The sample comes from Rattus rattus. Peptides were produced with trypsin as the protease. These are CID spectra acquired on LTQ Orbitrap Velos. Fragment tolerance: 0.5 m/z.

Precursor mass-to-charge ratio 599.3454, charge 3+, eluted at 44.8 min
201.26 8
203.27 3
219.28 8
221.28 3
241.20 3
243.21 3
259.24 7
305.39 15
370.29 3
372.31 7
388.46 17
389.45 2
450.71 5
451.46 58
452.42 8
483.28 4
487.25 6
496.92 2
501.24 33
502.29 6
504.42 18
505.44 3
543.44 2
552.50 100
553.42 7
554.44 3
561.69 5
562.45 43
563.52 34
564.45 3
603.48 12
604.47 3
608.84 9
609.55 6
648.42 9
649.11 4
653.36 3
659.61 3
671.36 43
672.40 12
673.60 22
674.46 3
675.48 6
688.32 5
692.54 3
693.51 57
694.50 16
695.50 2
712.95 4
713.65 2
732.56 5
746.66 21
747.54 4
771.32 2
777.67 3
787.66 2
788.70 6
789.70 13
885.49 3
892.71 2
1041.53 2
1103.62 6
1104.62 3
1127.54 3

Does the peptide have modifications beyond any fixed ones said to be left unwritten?
Modified: yes (acetylation on the N-terminus, an iTRAQ 8-plex tag on K7 and an iTRAQ 8-plex tag on K10).

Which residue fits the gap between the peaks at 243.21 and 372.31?
A gap of 129.10 fits glutamate (E), residue mass 129.04.

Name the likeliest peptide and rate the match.
(+42.01)-AEEEVAK(+304.21)LEK(+304.21)
Posterior probability: 99%

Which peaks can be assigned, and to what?
b2+: 243.21
b3+: 372.31
y1+: 451.46
y1+ isotope: 452.42
b4-H2O+: 483.28
b4+: 501.24
b4+ isotope: 502.29
b7++: 552.50
b8++: 608.84
y6++: 648.42
b6-H2O+: 653.36
b6+: 671.36
b6+ isotope: 672.40
b9++: 673.60
y3-H2O+: 675.48
y3+: 693.51
y3+ isotope: 694.50
y7++: 712.95
y8++: 777.67
b7+: 1103.62
b7+ isotope: 1104.62

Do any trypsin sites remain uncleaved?
After K7; 1 in total.

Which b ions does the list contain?
b2, b3, b4, b6, b7, b8 and b9.

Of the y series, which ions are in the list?
y1, y3, y6, y7 and y8.